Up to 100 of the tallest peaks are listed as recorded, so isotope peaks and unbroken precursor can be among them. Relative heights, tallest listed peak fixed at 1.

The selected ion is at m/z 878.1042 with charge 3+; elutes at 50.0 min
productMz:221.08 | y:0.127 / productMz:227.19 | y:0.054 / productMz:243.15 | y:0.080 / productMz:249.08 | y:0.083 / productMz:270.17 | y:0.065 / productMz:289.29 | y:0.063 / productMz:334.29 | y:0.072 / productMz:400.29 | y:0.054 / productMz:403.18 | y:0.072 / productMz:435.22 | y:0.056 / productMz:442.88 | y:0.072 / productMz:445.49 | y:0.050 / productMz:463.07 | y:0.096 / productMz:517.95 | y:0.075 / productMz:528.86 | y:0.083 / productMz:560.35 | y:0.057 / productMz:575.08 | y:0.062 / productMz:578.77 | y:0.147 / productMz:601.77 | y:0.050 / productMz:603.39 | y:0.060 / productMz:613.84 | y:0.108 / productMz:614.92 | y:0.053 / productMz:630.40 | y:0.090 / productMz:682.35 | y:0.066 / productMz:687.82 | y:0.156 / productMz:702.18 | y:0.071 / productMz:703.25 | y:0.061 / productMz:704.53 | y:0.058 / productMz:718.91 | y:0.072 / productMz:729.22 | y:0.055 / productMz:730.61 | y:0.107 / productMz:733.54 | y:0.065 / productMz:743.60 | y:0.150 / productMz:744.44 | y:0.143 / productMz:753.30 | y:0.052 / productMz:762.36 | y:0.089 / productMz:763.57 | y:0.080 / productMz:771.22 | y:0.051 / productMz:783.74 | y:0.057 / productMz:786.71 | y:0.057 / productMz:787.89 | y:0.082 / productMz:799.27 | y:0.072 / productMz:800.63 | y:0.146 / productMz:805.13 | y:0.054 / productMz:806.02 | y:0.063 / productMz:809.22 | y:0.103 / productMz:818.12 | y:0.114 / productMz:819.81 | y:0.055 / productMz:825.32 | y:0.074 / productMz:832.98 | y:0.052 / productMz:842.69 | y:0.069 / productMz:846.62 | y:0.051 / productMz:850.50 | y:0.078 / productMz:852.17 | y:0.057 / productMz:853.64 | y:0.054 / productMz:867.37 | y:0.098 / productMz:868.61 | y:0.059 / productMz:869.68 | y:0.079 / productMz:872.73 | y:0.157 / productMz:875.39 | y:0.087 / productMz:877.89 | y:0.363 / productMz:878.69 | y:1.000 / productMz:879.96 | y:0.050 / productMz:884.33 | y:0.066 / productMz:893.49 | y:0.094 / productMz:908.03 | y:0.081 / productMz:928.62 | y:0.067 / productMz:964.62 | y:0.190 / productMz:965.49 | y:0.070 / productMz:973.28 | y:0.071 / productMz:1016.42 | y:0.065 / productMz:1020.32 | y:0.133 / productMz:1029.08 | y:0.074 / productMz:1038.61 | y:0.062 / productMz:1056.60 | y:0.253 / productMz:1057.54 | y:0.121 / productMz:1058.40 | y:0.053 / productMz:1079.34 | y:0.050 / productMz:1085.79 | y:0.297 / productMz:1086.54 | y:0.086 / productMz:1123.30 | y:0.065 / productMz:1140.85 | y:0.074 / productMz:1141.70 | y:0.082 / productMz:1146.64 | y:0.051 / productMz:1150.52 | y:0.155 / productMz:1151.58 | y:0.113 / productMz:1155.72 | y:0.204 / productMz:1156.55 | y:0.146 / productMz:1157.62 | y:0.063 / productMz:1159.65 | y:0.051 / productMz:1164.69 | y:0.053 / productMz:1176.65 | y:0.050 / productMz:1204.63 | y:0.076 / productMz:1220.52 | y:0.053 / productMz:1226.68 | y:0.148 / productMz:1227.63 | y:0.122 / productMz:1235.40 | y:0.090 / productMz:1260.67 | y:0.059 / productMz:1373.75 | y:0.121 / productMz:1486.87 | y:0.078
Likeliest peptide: YGLENQNDVLLFAVGDGNHSLASAK
Probability: 0.99
PTMs: none
Formula: C115H178N32O39
Explained intensity: 32%
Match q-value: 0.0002
Protein: DUF1015 domain-containing protein (Ccel_1193, B8I0H5)
Order not fixed by the main ion series: N5-Q6, N7-V9, G15-D16, G17-A22, S23-K25
Peaks accounted for: b2+ (221.08), b3+ (334.29), y9++ (442.88), y11++ (528.86), y12++ (578.77), y13++ (613.84), y14++ (687.82), b13-H2O++ (730.61), y16++ (800.63), y23+++ (805.13), y19++ (964.62), y11+ (1056.60), y11+ isotope (1057.54), y21++ (1085.79), b10+ (1146.64), y22++ (1150.52), y12+ (1155.72), y12+ isotope (1156.55), b22++ (1164.69), y13+ (1226.68), y13+ isotope (1227.63), y24++ (1235.40), y14+ (1373.75), y15+ (1486.87)

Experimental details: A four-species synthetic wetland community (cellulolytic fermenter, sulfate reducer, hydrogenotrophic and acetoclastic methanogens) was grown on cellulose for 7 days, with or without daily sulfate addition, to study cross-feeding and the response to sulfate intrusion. The sample: organism: Ruminiclostridium cellulolyticum + Desulfovibrio vulgaris + Methanospirillum hungatei + Methanosaeta concilii; strain: H10 + Hildenborough + JF-1 + GP6; material: cells (quad-culture cell pellet); medium: modified VM medium with 10 g/L cellulose. Peptides were produced with trypsin as the protease. Which instrument and fragmentation? LTQ Orbitrap Elite and HCD. Expect fragment mass errors of up to 0.5 m/z.